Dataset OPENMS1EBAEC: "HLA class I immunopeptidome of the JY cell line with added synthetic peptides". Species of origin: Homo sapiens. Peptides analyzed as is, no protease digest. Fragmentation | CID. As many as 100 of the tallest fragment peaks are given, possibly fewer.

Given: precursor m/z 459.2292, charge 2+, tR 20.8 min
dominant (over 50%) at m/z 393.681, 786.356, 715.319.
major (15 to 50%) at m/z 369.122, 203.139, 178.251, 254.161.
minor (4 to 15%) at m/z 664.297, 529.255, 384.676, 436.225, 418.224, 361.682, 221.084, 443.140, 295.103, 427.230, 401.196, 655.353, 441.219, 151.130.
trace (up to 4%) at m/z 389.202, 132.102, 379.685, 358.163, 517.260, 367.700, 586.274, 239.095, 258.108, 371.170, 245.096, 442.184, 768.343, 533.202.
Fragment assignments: 132.102 [y1], 203.139 [y2], 389.202 [y4], 517.260 [y6], 664.297 [y7], 254.161 [b2], 401.196 [b3], 529.255 [b5], 586.274 [b6], 715.319 [b7], 358.163 [b7^2+], 786.356 [b8], 393.681 [b8^2+], 768.343 [b8-H2O], 384.676 [b8-H2O^2+], 427.230 [p-CH4SO^2+], 245.096 [int PM[+15.9949]], 258.108 [int AGE]
Candidates:
* RPM[+15.9949]GAGEAL (high, 99%)
Calculated mass: 916.4437 Da
Error: +0.2 ppm
Matched intensity: 77%
Cleavages seen: 6 of 8
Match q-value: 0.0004
From protein: Interleukin enhancer-binding factor 3 (ILF3, Q12906)
Organism: Homo sapiens